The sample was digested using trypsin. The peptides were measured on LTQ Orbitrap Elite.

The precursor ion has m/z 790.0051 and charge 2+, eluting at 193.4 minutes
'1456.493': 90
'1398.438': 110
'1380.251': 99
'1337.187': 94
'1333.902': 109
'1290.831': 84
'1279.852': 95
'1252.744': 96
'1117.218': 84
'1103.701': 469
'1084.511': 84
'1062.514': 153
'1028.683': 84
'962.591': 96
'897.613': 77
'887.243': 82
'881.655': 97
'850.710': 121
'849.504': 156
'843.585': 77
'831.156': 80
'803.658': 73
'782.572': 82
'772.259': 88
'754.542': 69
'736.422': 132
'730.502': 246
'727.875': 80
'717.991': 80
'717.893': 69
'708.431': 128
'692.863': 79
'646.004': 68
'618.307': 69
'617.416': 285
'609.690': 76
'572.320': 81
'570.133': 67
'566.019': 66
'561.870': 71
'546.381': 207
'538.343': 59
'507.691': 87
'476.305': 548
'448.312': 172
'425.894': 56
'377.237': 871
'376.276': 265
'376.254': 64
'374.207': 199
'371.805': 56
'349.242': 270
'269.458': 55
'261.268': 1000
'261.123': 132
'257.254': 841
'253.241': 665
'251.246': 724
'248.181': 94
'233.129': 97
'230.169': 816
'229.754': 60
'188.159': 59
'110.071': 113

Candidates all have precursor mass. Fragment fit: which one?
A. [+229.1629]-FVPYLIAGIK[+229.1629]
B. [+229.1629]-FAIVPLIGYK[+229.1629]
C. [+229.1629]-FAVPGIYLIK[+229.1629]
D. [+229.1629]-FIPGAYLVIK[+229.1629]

A ([+229.1629]-FVPYLIAGIK[+229.1629]).

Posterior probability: 99%
Fragment matches: [(377.237, "b1"), (230.169, "cleaved tag"), (476.305, "b2"), (1103.701, "y8"), (617.416, "y4"), (349.242, "a1"), (376.276, "y1"), (730.502, "y5"), (546.381, "y3"), (374.207, "int(PYL)"), (448.312, "a2"), (849.504, "b5"), (736.422, "b4"), (708.431, "a4"), (962.591, "b6"), (843.585, "y6")]